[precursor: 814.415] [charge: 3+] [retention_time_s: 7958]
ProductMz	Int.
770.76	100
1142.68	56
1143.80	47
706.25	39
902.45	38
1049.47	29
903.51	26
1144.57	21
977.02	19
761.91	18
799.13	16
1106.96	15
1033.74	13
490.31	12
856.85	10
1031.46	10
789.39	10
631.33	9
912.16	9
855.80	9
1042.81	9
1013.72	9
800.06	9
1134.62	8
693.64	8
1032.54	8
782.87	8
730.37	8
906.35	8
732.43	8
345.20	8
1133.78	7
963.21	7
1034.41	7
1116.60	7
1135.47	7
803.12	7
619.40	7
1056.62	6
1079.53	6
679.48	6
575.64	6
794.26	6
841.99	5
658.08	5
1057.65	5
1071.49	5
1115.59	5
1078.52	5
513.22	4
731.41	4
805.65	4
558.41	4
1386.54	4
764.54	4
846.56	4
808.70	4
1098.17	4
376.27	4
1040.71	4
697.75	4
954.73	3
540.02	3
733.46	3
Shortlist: no confident match

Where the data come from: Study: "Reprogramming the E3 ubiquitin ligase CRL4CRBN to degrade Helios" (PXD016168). Taxonomy: Homo sapiens. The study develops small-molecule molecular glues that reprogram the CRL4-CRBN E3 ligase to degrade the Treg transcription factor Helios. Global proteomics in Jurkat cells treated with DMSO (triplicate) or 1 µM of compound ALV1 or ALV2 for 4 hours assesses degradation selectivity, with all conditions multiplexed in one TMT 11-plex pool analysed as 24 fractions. The sample: run type: fraction series; strain: Jurkat; material: cells; health: T-cell acute lymphoblastic leukemia cell line; time: 4 hours; tmt channels: vehicle (DMSO) x3, ALV1 1 µM, ALV2 1 µM; fraction: 5. Cleavage enzyme: trypsin. MS instrument: Orbitrap Fusion Lumos | fragmentation: CID. Fragments were measured at unit resolution, so match them within 0.5 m/z.